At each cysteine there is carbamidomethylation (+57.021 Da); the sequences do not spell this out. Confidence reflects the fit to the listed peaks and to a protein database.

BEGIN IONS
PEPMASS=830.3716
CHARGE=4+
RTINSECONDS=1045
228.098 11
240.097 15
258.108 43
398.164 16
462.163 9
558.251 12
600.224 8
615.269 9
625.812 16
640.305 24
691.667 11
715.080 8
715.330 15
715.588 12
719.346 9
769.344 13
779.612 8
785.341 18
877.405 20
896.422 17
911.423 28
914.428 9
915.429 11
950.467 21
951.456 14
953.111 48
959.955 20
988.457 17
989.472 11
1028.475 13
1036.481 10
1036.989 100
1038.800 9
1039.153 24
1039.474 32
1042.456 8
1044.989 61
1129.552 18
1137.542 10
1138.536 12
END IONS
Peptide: GMP(ox)GSP(ox)GGP(ox)GSDGKP(ox)GPP(ox)GSQGESGRP(ox)GPP(ox)GPSGPR
How sure: 10%
Next best: GM(ox)P(ox)GSPGGP(ox)GSDGKP(ox)GPP(ox)GSQGESGRP(ox)GPP(ox)GPSGPR - 10%; GM(ox)P(ox)GSP(ox)GGPGSDGKP(ox)GPP(ox)GSQGESGRP(ox)GPP(ox)GPSGPR - 10%; GM(ox)P(ox)GSP(ox)GGP(ox)GSDGKPGPP(ox)GSQGESGRP(ox)GPP(ox)GPSGPR - 5%
Precursor neutral mass: 3317.457 Da
Interpreted peaks (best match): y22²⁺ at 1044.99, internal P(ox)GS at 258.11, y19²⁺ at 911.42, y20³⁺ at 640.31, y10 at 950.47, y20²⁺ at 959.96, y21²⁺ at 988.46, internal P(ox)GGP(ox)G at 398.16, y13²⁺ at 625.81, internal P(ox)GS-H2O at 240.10, y20-NH3²⁺ at 951.46, internal P(ox)GSDGK at 558.25, internal P(ox)GG at 228.10, y24²⁺ at 1137.54, y22-NH3²⁺ at 1036.48

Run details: Sample organism: Homo sapiens. Sample details: material: skin, forearm (sun-exposed); extract: insoluble ECM fraction (CNBr digest). The protein sample was treated with trypsin for digestion. Peptides were fragmented with HCD and the spectra were recorded on LTQ Orbitrap Velos.